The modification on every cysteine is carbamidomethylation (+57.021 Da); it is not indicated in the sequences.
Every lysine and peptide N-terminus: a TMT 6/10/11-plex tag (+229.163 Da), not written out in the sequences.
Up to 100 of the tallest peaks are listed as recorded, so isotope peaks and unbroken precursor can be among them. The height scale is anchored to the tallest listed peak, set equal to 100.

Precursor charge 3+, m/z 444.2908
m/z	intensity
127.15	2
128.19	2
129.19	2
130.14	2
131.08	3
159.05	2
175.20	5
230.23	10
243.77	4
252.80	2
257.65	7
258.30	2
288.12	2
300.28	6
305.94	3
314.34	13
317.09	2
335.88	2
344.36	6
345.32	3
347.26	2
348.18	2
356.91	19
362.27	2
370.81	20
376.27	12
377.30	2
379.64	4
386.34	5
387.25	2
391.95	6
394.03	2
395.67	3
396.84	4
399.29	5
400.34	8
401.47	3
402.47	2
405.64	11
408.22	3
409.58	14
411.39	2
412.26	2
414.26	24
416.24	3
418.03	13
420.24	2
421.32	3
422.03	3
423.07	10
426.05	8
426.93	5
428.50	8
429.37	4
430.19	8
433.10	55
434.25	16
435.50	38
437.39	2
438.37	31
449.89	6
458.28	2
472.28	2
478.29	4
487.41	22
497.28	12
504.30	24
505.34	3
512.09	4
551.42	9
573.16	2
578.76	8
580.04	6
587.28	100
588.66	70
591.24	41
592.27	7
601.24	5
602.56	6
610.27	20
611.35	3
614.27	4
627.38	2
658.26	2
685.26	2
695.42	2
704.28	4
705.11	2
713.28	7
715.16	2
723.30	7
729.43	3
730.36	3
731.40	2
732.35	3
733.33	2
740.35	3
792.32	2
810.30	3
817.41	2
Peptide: RQLLSAGK
Certainty: 99%
PTMs: only the fixed ones; Precursor error: +0.6 ppm; Intensity explained: 37%; Backbone bonds with an ion: 7 of 7; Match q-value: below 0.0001; Taxon: Mus musculus
Interpreted peaks:
314.34 b3^2+
370.81 b4^2+
376.27 y1
377.30 y1 iso1
386.34 b1
387.25 b1 iso1
400.34 y6-H2O^2+
409.58 y6^2+
414.26 b5^2+
433.10 y2
434.25 y2 iso1
438.37 p-H2O^3+
497.28 b2-NH3
504.30 y3
505.34 y3 iso1
591.24 y4
592.27 y4 iso1
610.27 b3-NH3
611.35 b3-NH3 iso1
627.38 b3
740.35 b4
817.41 y6

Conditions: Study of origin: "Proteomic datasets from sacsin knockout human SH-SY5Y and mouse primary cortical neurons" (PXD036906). Material from Mus musculus was analysed. The peptides result from digestion with trypsin. MS2 fragmentation method: CID. The fragment scans are low resolution (about ±0.5 m/z).